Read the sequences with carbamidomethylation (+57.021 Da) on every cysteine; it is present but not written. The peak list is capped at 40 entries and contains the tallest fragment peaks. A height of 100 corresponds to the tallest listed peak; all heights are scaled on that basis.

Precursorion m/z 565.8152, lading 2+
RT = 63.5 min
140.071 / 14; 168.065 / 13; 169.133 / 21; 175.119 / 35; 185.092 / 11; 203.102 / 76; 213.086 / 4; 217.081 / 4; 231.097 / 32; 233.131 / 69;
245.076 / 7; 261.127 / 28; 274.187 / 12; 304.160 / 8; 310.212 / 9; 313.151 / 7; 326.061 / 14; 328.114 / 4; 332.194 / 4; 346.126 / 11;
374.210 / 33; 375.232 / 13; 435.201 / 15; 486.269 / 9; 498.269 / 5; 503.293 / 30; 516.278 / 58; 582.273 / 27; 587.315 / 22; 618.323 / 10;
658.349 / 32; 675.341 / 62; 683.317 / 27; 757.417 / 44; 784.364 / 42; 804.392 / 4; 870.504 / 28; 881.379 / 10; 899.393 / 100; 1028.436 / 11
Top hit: M[+15.9949]IIVAAPSGAGK
Match confidence: confident
Other candidates: none close
Modified residues: oxidation on M1 | Error: -0.6 ppm | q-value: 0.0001 | Source protein: Guanylate kinase (gmk, P60549) | Residues: 5-16 | Precursor neutral mass: 1129.616 Da
Ions assigned: 233.131 a2; 261.127 b2; 310.212 b3-CH4SO; 313.151 internal-APSG; 332.194 y4; 374.210 b3; 498.269 y6-H2O; 516.278 y6; 587.315 y7; 658.349 y8; 757.417 y9; 870.504 y10
Likely co-fragmented peptide: TEDTTFMER [z=2] - 175.119 y1; 231.097 b2; 304.160 y2; 346.126 b3; 435.201 y3; 582.273 y4; 683.317 y5; 784.364 y6; 899.393 y7; 1028.436 y8

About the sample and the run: The sample: organism: Bdellovibrio bacteriovorus; material: cells; extract: whole cell extract; method: Q Exactive, HCD, 120 min gradient. Peptides were generated by digestion with trypsin. MS/MS fragmentation: HCD.